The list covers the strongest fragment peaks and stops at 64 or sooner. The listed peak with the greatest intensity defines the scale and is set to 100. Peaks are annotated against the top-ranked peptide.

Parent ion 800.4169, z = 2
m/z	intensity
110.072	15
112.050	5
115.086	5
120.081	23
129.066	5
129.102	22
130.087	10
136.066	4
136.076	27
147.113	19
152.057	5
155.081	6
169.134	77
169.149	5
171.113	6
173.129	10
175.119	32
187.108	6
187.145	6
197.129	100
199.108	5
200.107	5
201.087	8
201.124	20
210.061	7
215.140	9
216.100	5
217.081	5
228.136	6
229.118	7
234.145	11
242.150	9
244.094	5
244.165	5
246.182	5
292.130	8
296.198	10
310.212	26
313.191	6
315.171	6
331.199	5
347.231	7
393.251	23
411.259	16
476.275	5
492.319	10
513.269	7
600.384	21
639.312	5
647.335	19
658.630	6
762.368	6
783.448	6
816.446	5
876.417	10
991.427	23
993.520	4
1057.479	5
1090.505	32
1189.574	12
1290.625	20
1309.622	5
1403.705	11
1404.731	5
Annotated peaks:
- 129.102: y1-H2O
- 130.087: y1-NH3
- 147.113: y1
- 169.134: a2
- 173.129: int. TV-CO
- 187.145: int. IT-CO
- 197.129: b2
- 201.124: int. TV
- 215.140: int. IT
- 216.100: int. NE-CO
- 234.145: y2
- 244.094: int. NE
- 310.212: b3
- 347.231: y3
- 393.251: b4-H2O
- 411.259: b4
- 476.275: y4
- 492.319: b5-H2O
- 647.335: y6
- 762.368: y7
- 876.417: y8
- 991.427: y9
- 1090.505: y10
- 1189.574: y11
- 1290.625: y12
- 1403.705: y13
Matches:
1. PVITVVDNDGNELSK	almost certain, 99%
Calculated mass: 1598.8152 Da
Mass error: +2.5 ppm
Backbone bonds with an ion: 12 of 14
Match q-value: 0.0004
Source protein: Mesocentin (dig-1, Q09165)
Residues the ladder does not order: P1-V2, G10-N11

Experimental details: Organisms in this study: Caenorhabditis elegans and Homo sapiens. For digestion, trypsin was used. Which instrument and fragmentation? Q Exactive HF and HCD.